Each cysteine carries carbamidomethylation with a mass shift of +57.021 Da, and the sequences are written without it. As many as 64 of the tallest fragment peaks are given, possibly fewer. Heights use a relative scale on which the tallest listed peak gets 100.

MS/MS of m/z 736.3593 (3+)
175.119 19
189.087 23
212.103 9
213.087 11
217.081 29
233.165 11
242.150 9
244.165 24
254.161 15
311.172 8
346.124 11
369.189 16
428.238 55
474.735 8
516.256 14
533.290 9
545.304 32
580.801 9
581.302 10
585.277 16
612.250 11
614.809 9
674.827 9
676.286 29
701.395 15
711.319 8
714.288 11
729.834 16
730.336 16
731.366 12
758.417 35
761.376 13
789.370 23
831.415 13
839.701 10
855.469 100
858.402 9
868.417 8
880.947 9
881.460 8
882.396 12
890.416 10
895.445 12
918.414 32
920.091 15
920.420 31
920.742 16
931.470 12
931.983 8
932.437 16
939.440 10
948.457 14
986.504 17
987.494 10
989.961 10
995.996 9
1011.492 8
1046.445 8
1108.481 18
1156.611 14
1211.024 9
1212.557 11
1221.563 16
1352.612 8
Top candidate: SEETFEEAKGIMPGGVSSPVR (prob. 99%)
PTMs: none; Molecular formula: C94H151N25O34S; Calculated mass: 2206.0576 Da; Precursor error: -0.7 ppm; Backbone bonds with an ion: 11 of 20; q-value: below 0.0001; Protein: glutamate-1-semialdehyde 2,1-aminomutase (GSA, D7G5Q0); Location: 63-83; Taxon: Ectocarpus siliculosus; Observed mass: 2206.056 Da; Residues the ladder does not order: S1-E2, F5-K9, G15-V16, S17-V20
Identified fragments: y1 175.119; a2 189.087; internal PGG 212.103; b2 217.081; internal PGGV 311.172; b3 346.124; y9^2 428.238; y5 545.304; y7 701.395; y8 758.417; y9 855.469; y17^2 880.947; y18^2 931.470; y10 986.504; y19-NH3^2 987.494; y19^2 995.996; b10 1108.481; y12 1156.611; b11 1221.563; b12 1352.612

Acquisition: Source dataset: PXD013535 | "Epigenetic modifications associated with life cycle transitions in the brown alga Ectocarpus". The sample under study is from Ectocarpus siliculosus. Sample conditions: strain: Ec32; material: histones from isolated nuclei; extract: acid-extracted histones, SDS-PAGE gel band, protease digest. Proteins were proteolysed with trypsin. Instrument and fragmentation method: Q Exactive HF-X, HCD.